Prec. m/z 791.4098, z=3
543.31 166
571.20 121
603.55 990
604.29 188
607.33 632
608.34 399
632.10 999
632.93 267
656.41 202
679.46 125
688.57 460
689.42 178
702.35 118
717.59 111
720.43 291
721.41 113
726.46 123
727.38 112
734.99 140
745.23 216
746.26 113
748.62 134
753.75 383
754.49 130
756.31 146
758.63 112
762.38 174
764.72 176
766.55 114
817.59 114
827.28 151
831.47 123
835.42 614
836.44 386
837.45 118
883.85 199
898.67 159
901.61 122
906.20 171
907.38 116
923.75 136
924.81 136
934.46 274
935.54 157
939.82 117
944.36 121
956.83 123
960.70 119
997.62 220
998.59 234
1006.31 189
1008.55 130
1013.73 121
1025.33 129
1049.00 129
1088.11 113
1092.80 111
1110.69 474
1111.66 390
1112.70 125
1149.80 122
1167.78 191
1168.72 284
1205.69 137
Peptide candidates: {"EVEGLKDLLLGPC[Propionamide]VDLPM[Oxidation]TSR": "highly likely"}
Mods: propionamide on C13 and oxidation on M18
Chemical formula: C102H174N26O34S2
Error: -2.2 ppm
Explained intensity: 47%
Bonds covered: 8 of 20
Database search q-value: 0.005
From protein: Rho guanine nucleotide exchange factor 2 (Arhgef2, Q60875)
Residues: 662-682
Measured neutral mass: 2371.208 Da
Residues whose order the peaks leave open: E1-K6, D7-L9, P12-C13, P17-R21
Fragment assignments:
603.55  y10(2+)
607.33  y5
632.10  y11(2+)
656.41  b6
688.57  y12(2+)
720.43  y6
721.41  y6+i
835.42  y7
836.44  y7+i
934.46  y8
935.54  y8+i
997.62  b9
1110.69  b10
1111.66  b10+i
1167.78  b11
1205.69  y10

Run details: The study covers Mus musculus and Rattus norvegicus. Experimental condition: material: brain membrane fraction; genotype: NRX3 knockout; treatment: affinity purification with anti-NRX3; method: Orbitrap Elite, CID top10. Digestion enzyme: trypsin. The method of fragmentation was CID. Fragments were measured at unit resolution, so match them within 0.5 m/z.